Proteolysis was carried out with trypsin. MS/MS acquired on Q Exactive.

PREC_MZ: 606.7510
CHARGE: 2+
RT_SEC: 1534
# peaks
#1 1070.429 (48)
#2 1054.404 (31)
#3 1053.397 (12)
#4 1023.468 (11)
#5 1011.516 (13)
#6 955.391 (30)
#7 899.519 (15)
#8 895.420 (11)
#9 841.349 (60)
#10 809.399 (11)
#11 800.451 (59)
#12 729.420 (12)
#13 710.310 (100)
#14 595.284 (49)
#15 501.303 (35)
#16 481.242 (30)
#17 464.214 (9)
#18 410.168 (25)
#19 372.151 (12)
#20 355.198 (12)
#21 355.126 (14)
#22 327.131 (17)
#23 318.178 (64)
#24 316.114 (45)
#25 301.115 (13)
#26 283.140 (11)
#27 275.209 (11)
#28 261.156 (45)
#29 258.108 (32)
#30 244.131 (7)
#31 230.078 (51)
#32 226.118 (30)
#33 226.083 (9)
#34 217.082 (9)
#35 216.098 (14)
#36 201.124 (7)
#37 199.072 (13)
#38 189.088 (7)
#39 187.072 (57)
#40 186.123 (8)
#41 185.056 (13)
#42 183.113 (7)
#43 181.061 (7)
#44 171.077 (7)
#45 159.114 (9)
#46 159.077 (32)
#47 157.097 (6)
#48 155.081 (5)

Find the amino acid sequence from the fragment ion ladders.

The precursor is at m/z 606.7510, its charge is 2+, and its neutral mass is 1211.487 Da.

y series (read from the C-terminus; start 19.018, water plus a proton):
y2 261.156: +242.138 = tentatively E + L/I, or K + N, order unknown
y3 318.178: +57.022 = G
y4 481.242: +163.064 = Y
y5 595.284: +114.042 = N
y6 710.310: +115.026 = D
y7 841.349: +131.039 = M
y8 955.391: +114.042 = N
y9 1070.429: +115.038 = D
Subtracting the last y ion from MH+: 142.07 = tentatively A + A

We read the b series from the N-terminus, starting from a proton (1.007):
b 258.108: +257.101 = tentatively A + W, or C(+57.02) + P, or E + Q, order unknown
b 372.151: +114.043 = N

Result: [gap 142.07]DNMDNYG[gap 242.138], incomplete where a mass is shown.

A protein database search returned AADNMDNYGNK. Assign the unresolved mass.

The gap of 142.07 is AA, calculated 142.074.
The gap of 242.138 is NK, calculated 242.138.
Peptide mass: 1211.488 Da (calculated).

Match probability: 0.99
Marked peaks: internal AD-CO 159.077, internal AD 187.072, internal DN 230.078, y2-NH3+ 244.131, b3+ 258.108, y2+ 261.156, internal ADN 301.115, y3+ 318.178, b4-NH3+ 355.126, b4+ 372.151, y4-NH3+ 464.214, y4+ 481.242, y5+ 595.284, y6+ 710.310, y7+ 841.349, y8+ 955.391, y9-NH3+ 1053.397, y9+ 1070.429